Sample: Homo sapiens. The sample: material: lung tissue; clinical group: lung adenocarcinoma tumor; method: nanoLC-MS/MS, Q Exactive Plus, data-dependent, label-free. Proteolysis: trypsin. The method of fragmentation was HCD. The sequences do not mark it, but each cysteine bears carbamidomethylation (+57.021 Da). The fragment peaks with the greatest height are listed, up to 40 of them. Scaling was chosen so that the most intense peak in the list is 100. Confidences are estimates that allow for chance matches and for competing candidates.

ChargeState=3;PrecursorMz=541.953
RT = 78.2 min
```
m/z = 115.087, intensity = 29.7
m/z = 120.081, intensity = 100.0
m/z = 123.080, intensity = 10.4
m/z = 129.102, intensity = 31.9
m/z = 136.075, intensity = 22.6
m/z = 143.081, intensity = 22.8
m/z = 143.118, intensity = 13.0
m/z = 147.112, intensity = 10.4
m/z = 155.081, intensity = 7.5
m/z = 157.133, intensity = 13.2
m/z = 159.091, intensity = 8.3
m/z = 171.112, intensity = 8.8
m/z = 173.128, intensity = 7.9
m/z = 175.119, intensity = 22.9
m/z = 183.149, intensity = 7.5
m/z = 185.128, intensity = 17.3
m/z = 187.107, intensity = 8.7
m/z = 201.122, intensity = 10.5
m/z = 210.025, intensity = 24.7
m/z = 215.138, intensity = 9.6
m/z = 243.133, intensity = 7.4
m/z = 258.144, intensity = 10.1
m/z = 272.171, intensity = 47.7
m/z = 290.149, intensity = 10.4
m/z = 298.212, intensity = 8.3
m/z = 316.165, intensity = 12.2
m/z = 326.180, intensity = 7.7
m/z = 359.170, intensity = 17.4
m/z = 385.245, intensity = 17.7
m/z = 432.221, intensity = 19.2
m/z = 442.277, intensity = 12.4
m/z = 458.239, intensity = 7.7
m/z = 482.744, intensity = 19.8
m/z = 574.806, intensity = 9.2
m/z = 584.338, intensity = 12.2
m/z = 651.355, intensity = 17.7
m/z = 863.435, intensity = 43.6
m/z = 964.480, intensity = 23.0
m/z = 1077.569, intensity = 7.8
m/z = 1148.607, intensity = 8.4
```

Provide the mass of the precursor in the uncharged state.
That works out to 1622.837 Da: (m/z − 1.00728) × 3.

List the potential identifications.
  (carb)-VFSVAITPDHLEPR: secure

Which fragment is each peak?
175.119 y1, 272.171 y2, 651.355 y5, 326.180 y5(2+), 863.435 y7, 432.221 y7(2+), 964.480 y8, 482.744 y8(2+), 1077.569 y9, 1148.607 y10, 574.806 y10(2+), 143.081 b1, 290.149 b2, 359.170 b3-18, 458.239 b4-18, 115.087 a1, 143.118 internal-VA-28, 157.133 internal-AI-28, 171.112 internal-VA, 185.128 internal-AI, 187.107 internal-SV, 215.138 internal-IT, 243.133 internal-LE, 258.144 internal-SVA, 385.245 internal-VAIT, 120.081 F immonium